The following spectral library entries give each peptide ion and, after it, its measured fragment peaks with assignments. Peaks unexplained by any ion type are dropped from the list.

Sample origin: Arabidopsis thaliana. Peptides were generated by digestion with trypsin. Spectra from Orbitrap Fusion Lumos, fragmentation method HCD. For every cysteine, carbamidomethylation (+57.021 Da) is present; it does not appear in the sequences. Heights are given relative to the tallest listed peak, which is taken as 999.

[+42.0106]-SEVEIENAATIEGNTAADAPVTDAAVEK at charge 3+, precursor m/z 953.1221
> 130.050 146 [b1]
> 147.113 131 [y1]
> 169.134 88 [internal PV-28]
> 197.128 82 [internal PV]
> 215.140 82 [internal TI]
> 229.119 199 [internal EV]
> 241.083 619 [b2-18]
> 243.134 95 [internal EI]
> 258.109 98 [internal AAD]
> 258.145 112 [y2-18]
> 259.093 469 [b2]
> 276.156 123 [y2]
> 330.167 278 [a3]
> 358.163 999 [b3]
> 375.224 97 [y3]
> 413.205 124 [internal PVTD]
> 446.261 136 [y4]
> 484.239 127 [internal PVTDA]
> 487.207 840 [b4]
> 517.301 190 [y5]
> 555.278 270 [internal PVTDAA]
> 600.290 263 [b5]
> 711.319 82 [b6-18]
> 729.339 117 [b6]
> 733.375 190 [y7]
> 914.412 313 [b8]
> 929.498 709 [y9]
> 1000.533 288 [y10]
> 1115.568 199 [y11]
> 1186.598 220 [y12]
> 1257.629 143 [y13]
ID confidence: 99%